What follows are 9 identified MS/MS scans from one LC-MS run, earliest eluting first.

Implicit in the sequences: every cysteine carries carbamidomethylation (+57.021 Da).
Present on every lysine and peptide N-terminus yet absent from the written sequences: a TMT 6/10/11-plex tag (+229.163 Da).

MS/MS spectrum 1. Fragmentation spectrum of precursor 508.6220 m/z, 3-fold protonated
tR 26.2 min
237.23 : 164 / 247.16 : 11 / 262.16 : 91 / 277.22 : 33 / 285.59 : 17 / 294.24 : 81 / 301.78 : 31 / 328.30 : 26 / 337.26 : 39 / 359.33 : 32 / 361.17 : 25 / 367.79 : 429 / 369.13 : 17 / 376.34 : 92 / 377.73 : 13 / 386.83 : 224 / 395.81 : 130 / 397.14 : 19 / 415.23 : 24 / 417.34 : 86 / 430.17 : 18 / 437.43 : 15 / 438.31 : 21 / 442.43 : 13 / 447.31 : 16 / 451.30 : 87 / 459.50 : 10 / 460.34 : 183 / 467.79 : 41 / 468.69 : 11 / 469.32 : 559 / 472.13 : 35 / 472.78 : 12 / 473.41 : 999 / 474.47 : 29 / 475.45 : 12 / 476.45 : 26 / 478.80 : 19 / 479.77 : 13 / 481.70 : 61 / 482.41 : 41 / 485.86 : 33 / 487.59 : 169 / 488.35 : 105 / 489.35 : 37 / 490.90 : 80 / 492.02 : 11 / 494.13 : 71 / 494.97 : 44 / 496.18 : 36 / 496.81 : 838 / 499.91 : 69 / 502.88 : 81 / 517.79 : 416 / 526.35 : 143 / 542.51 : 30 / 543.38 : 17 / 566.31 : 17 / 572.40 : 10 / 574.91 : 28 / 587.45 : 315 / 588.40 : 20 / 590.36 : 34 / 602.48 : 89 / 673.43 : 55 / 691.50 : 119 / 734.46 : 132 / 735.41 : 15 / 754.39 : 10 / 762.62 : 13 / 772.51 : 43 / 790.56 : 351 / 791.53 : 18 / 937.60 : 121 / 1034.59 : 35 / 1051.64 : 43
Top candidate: SATTTVM(+15.99)NPK (confidence 0.99)
Calculated monoisotopic mass: 1522.8431 Da; Cleavages seen: 6 of 9; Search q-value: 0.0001
Fragment matches: y2^2+ 237.23, y3^2+ 294.24, b5-18^2+ 337.26, y1-17 359.33, y4^2+ 367.79, y1 376.34, b6-18^2+ 386.83, b6^2+ 395.81, y5^2+ 417.34, b7-18^2+ 460.34, y6^2+ 467.79, b7^2+ 469.32, y2 473.41, y2 M+1 474.47, precursor-18^3+ 502.88, b8^2+ 526.35, b9^2+ 574.91, y3 587.45, y3 M+1 588.40, b4 590.36, b5-18 673.43, b5 691.50, y4 734.46, y4 M+1 735.41, b6-18 772.51, b6 790.56, b6 M+1 791.53, b7 937.60, b8-17 1034.59, b8 1051.64

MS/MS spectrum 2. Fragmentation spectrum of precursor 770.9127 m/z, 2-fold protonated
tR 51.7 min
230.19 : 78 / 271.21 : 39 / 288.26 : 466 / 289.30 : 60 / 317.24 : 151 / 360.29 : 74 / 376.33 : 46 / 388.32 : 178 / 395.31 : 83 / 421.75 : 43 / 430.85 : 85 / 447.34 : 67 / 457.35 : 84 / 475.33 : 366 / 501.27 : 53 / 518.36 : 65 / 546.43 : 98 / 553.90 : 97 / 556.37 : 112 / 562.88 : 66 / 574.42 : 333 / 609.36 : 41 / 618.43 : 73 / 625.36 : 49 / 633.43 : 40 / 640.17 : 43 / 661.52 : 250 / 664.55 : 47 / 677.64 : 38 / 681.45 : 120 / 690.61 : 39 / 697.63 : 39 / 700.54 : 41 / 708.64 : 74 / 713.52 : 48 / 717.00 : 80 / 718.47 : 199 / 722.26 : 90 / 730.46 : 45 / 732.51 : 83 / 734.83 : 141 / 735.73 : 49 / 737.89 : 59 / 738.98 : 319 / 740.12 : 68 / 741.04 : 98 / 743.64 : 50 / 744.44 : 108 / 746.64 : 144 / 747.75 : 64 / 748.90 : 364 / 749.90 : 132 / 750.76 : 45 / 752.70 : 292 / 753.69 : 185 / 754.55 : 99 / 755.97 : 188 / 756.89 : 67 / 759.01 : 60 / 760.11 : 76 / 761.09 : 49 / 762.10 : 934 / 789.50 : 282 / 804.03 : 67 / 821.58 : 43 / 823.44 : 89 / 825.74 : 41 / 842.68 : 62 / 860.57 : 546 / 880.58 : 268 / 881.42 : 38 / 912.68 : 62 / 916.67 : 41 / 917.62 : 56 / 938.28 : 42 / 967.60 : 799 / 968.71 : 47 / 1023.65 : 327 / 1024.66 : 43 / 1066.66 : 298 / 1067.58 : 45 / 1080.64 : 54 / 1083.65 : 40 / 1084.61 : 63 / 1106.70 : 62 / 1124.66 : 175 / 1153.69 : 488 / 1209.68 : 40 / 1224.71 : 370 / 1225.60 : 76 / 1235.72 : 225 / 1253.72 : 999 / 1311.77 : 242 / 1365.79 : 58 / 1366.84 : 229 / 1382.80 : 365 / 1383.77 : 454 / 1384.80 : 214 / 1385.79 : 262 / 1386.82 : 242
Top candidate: SASVSGAAYTEIR (confidence 0.99)
Calculated monoisotopic mass: 1539.8096 Da; Cleavages seen: 12 of 12; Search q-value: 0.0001
Fragment matches: y2-17 271.21, y2 288.26, b1 317.24, a2 360.29, b2 388.32, a3 447.34, b3-18 457.35, b3 475.33, y4-17 501.27, y4 518.36, a4 546.43, b4-18 556.37, b4 574.42, a5 633.43, b5 661.52, y5 681.45, b6-18 700.54, b6 718.47, precursor-18^2+ 762.10, b7 789.50, y7 823.44, b8-18 842.68, b8 860.57, y8 880.58, y8 M+1 881.42, y9 967.60, y9 M+1 968.71, b9 1023.65, b9 M+1 1024.66, y10 1066.66, y10 M+1 1067.58, b10-18 1106.70, b10 1124.66, y11 1153.69, y12 1224.71, y12 M+1 1225.60, b11-18 1235.72, b11 1253.72, b12 1366.84

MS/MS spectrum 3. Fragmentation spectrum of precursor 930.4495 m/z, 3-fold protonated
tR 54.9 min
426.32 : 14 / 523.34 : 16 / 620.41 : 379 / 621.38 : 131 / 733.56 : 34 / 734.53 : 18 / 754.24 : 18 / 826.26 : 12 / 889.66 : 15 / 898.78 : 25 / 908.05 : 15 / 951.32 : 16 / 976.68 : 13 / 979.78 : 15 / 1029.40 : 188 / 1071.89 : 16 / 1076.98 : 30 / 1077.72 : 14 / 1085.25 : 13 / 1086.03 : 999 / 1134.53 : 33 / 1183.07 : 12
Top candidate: HAASYSSDSENQGSYSGVIPPPPGR (confidence 0.90)
Calculated monoisotopic mass: 2788.3255 Da; Cleavages seen: 6 of 24; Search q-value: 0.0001
Fragment matches: y4 426.32, y5 523.34, y6 620.41, y6 M+1 621.38, y7 733.56, y7 M+1 734.53, y9 889.66, y10 976.68, b18^2+ 1029.40

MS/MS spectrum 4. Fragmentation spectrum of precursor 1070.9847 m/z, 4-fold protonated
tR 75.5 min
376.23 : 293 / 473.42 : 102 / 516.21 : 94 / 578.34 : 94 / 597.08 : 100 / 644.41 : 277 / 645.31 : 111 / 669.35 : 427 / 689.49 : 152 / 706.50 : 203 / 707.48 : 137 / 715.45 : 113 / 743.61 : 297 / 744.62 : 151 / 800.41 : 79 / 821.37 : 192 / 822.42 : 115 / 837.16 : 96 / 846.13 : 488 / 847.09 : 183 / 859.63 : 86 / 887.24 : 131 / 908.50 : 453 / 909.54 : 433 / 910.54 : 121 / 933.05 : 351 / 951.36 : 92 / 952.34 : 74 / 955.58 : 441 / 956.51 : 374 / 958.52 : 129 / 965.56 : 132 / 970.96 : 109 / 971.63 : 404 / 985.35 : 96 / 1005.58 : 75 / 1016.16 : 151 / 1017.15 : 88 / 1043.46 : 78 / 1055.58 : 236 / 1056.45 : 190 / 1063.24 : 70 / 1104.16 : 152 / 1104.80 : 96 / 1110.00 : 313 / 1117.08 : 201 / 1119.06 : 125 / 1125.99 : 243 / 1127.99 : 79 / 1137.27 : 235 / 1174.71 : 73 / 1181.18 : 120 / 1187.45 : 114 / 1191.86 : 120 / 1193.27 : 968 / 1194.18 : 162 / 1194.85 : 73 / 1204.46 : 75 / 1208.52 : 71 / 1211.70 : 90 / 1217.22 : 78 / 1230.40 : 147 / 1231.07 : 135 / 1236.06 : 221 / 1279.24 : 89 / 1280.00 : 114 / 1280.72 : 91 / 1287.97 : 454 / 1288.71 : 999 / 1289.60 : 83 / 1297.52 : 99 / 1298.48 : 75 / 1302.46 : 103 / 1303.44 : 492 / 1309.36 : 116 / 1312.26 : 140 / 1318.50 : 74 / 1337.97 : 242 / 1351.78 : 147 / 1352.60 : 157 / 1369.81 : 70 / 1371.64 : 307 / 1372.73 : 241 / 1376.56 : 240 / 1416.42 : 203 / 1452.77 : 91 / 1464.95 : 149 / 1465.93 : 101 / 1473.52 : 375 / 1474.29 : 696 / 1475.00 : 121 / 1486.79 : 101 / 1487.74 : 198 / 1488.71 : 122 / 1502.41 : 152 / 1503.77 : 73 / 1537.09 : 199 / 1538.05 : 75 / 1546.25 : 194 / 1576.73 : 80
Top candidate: TQGQVPDSLTDDREEEENWDQQDGSHFSDQSDK (confidence 0.99)
Calculated monoisotopic mass: 4279.9056 Da; Cleavages seen: 17 of 32; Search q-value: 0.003
Fragment matches: y1 376.23, y3 578.34, y8^2+ 597.08, b4 644.41, b4 M+1 645.31, y4 706.50, a5 715.45, b5 743.61, b5 M+1 744.62, y5 821.37, y5 M+1 822.42, y6 908.50, b7 955.58, y7 1055.58, y7 M+1 1056.45, b18-18^2+ 1127.99, b18^2+ 1137.27, y8-18 1174.71, b19^2+ 1230.40, b20^2+ 1287.97, b21^2+ 1351.78, b11 1371.64, b11 M+1 1372.73, b23^2+ 1473.52, b12 1486.79

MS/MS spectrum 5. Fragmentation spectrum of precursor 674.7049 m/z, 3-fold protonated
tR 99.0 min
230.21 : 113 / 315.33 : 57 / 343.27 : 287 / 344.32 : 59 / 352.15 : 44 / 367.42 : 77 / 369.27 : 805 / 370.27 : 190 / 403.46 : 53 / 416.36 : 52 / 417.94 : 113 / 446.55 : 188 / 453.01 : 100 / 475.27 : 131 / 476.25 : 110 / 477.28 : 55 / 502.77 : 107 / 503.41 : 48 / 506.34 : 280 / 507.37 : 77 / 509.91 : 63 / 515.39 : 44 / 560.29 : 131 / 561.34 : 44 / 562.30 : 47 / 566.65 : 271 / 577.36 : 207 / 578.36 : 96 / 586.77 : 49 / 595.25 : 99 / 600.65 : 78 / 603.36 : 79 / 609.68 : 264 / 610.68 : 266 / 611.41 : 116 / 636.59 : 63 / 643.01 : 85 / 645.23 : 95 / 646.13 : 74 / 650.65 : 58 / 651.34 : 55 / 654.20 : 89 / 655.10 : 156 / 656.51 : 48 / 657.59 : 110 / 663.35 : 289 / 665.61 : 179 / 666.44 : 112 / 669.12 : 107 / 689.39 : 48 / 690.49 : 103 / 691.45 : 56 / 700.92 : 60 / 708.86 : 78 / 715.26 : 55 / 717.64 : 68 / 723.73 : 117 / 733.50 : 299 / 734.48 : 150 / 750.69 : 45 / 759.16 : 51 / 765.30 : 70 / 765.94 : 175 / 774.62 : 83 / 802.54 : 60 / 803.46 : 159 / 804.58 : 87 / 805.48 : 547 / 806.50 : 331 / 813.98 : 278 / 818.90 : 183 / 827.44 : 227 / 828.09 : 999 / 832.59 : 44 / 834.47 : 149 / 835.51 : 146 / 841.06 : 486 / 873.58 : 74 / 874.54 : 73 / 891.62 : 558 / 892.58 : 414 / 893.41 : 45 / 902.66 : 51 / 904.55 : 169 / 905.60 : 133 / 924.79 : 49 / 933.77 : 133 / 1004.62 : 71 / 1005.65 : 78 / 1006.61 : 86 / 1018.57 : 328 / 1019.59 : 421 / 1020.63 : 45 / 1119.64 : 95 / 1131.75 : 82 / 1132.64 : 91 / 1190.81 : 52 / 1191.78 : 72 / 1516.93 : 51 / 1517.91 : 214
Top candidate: IPYSDVNIGTGVAHPPR (confidence 0.99)
Calculated monoisotopic mass: 2021.0897 Da; Cleavages seen: 12 of 16; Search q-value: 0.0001
Fragment matches: a1 315.33, b1 343.27, y3-17 352.15, y7^2+ 367.42, y3 369.27, y3 M+1 370.27, y8^2+ 417.94, y9^2+ 446.55, y10^2+ 502.77, y4 506.34, y4 M+1 507.37, y5-17 or y11^2+ 560.29, b8^2+ 566.65, y5 577.36, y5 M+1 578.36, b9^2+ 595.25, b3 603.36, y12^2+ 609.68, precursor-18^3+ 669.12, b4 690.49, b4 M+1 691.45, b12^2+ 723.73, y7 733.50, y7 M+1 734.48, b13^2+ 759.16, b5 805.48, b5 M+1 806.50, b14^2+ 827.44, y8 834.47, y9 891.62, b6 904.55, y10 1004.62, b7 1018.57, b8 1131.75, b13 1516.93

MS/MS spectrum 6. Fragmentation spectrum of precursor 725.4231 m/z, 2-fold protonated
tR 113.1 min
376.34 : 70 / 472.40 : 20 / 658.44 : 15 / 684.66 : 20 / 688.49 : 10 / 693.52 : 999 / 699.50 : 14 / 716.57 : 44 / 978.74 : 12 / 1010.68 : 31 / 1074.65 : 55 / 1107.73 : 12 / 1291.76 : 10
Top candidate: LENLM(+15.99)LDK (confidence 0.90)
Calculated monoisotopic mass: 1448.8314 Da; Cleavages seen: 3 of 7; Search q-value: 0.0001
Fragment matches: y1 376.34, b2 472.40, b4 699.50, precursor-18^2+ 716.57, b7 1074.65

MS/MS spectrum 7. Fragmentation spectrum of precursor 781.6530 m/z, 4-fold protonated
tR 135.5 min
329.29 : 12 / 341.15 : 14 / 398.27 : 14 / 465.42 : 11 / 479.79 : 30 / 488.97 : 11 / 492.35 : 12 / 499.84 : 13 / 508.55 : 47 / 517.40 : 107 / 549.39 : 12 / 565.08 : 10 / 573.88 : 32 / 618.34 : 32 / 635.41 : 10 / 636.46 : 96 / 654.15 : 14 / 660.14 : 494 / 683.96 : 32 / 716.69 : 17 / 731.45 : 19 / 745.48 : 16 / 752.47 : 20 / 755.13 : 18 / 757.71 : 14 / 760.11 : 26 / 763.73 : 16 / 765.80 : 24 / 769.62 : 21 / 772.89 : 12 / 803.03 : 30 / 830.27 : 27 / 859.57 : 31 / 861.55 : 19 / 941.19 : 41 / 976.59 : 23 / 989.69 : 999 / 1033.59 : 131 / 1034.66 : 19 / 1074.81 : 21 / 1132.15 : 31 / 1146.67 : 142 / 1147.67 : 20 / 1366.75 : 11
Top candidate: VYGSPQDGIPYLTHPLCHQDVVSVGR (confidence 0.99)
Calculated monoisotopic mass: 3122.5810 Da; Cleavages seen: 13 of 25; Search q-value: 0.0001
Fragment matches: b1 329.29, b2 492.35, y5 517.40, b3 549.39, b4-18 618.34, b4 636.46, y17^3+ 660.14, y12^2+ 683.96, y13^2+ 752.47, y14^2+ 803.03, y22^3+ 830.27, b6 861.55, y16^2+ 941.19, b7 976.59, y17^2+ 989.69, b8 1033.59, b8 M+1 1034.66, y19^2+ 1074.81, y20^2+ 1132.15, b9 1146.67, b9 M+1 1147.67

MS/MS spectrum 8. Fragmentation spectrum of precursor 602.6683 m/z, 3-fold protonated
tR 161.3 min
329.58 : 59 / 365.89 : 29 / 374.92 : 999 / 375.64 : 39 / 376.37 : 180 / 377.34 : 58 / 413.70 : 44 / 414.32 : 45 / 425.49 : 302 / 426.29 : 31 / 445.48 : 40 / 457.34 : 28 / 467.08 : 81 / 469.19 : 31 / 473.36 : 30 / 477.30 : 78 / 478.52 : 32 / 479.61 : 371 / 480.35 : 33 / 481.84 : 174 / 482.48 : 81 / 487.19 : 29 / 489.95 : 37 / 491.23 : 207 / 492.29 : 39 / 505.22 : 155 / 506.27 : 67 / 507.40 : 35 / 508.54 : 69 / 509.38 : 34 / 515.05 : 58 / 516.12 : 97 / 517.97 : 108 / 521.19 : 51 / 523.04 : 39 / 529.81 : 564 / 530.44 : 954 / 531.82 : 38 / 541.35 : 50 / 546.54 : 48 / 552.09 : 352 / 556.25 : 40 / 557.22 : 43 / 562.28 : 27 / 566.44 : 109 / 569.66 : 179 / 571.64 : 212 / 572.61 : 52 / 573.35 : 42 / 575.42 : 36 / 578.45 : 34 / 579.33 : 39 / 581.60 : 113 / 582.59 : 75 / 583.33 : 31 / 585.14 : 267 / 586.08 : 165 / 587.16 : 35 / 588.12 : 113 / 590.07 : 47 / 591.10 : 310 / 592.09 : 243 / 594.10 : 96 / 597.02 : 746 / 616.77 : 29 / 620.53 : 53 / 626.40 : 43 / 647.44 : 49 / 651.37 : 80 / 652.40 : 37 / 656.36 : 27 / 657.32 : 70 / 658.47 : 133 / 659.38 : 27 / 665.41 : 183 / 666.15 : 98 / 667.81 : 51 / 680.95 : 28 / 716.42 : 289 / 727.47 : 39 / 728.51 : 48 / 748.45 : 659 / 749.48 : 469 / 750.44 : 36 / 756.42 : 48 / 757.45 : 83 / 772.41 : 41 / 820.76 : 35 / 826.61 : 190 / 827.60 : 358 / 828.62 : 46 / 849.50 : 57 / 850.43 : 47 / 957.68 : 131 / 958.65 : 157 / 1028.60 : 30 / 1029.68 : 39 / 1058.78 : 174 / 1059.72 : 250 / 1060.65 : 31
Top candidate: VIDLGVMTPCDK (confidence 0.99)
Calculated monoisotopic mass: 1804.9833 Da; Cleavages seen: 7 of 11; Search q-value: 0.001
Fragment matches: y4^2+ 374.92, y1 376.37, y1 M+1 377.34, y5^2+ 425.49, y2-18 473.36, b7^2+ 479.61, y6-18^2+ 481.84, y2 or y6^2+ 491.23, b8^2+ 529.81, precursor-18^3+ 597.02, y3 651.37, b10^2+ 658.47, b5 727.47, y4 748.45, b6 826.61, y5 849.50, b7 957.68, b8 1058.78

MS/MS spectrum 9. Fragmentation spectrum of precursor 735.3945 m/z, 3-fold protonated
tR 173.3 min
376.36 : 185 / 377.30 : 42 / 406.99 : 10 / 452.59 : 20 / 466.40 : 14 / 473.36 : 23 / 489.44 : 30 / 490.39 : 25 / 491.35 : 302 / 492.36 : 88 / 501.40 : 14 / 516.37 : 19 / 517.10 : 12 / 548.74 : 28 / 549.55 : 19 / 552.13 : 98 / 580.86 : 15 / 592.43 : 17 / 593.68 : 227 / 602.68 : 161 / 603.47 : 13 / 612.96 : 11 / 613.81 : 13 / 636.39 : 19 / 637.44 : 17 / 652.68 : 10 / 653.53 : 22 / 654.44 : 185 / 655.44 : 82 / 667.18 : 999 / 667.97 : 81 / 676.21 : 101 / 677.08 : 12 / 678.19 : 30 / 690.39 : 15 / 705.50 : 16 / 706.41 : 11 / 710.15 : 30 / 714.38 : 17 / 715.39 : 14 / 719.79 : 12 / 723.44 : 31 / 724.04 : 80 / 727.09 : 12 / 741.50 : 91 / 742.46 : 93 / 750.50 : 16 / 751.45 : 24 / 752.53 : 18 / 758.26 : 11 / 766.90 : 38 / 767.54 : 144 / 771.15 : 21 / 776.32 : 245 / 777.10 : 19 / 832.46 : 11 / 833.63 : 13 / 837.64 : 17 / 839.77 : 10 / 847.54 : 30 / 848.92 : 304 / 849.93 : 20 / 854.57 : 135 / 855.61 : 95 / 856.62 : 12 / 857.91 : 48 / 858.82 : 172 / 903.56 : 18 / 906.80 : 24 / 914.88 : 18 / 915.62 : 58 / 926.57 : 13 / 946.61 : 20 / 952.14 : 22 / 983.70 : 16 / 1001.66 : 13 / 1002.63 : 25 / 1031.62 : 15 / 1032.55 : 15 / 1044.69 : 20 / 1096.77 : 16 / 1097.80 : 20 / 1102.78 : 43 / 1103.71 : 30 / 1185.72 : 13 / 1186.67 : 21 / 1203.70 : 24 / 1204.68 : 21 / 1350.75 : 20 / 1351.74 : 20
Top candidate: ITLDCAQATFISYDK (confidence 0.99)
Calculated monoisotopic mass: 2203.1601 Da; Cleavages seen: 6 of 14; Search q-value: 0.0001
Fragment matches: y1 376.36, y1 M+1 377.30, y2-18 473.36, y2 491.35, y2 M+1 492.36, y7^2+ or b8^2+ 552.13, b9-18^2+ 593.68, b9^2+ 602.68, y3 654.44, y3 M+1 655.44, b10-18^2+ 667.18, b10^2+ 676.21, y4 741.50, b12^2+ 776.32, b13-18^2+ 848.92, y5 854.57, y5 M+1 855.61, b9-17 1186.67, b9 1203.70, b9 M+1 1204.68, b10 1350.75, b10 M+1 1351.74

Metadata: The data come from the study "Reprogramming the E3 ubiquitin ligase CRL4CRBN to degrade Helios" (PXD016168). Material from Homo sapiens was analysed. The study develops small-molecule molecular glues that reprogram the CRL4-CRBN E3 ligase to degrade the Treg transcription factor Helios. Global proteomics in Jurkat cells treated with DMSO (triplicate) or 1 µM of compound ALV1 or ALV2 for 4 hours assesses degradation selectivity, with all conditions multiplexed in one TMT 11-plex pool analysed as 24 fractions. Sample conditions: run type: fraction series; strain: Jurkat; material: cells; health: T-cell acute lymphoblastic leukemia cell line; time: 4 hours; tmt channels: vehicle (DMSO) x3, ALV1 1 µM, ALV2 1 µM; fraction: 21. Proteolytic enzyme: trypsin. The peptide ions were fragmented by CID; the mass spectrometer was Orbitrap Fusion Lumos. Fragment m/z values are accurate only to about 0.5.